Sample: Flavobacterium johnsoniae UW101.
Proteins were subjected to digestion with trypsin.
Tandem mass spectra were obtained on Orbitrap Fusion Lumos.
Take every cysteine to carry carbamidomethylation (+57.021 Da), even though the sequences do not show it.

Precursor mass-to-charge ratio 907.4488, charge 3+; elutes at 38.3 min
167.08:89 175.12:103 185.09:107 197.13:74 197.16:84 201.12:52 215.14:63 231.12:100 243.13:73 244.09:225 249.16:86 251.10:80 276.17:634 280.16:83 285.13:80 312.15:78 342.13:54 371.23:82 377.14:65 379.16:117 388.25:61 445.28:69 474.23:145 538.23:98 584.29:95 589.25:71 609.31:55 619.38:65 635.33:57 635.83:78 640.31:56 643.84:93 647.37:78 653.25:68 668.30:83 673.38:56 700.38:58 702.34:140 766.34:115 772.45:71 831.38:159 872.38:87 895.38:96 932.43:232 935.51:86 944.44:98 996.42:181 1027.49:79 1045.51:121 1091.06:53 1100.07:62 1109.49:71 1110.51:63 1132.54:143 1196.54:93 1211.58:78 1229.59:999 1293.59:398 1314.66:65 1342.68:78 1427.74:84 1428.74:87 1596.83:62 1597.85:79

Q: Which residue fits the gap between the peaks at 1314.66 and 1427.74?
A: A residue mass of 113.08, that of leucine or isoleucine (L/I), matches the observed gap of 113.08.

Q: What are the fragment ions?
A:
175.12 y1
276.17 y2
371.23 b3
377.14 int DNF
474.23 y4-CH4SO
538.23 y4
589.25 y5-CH4SO
619.38 a5
647.37 b5
653.25 y5
702.34 y6-CH4SO
766.34 y6
831.38 y7-CH4SO
895.38 y7
932.43 y8-CH4SO
996.42 y8
1045.51 y9-CH4SO
1110.51 y18-NH3++
1132.54 y10-CH4SO
1196.54 y10
1229.59 y11-CH4SO
1293.59 y11
1314.66 b10
1342.68 y12-CH4SO
1427.74 b11
1428.74 b11 M+1

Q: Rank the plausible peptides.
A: {"KIEIYKDNFYIPSLTEIDM[Oxidation]DTR": "99%"}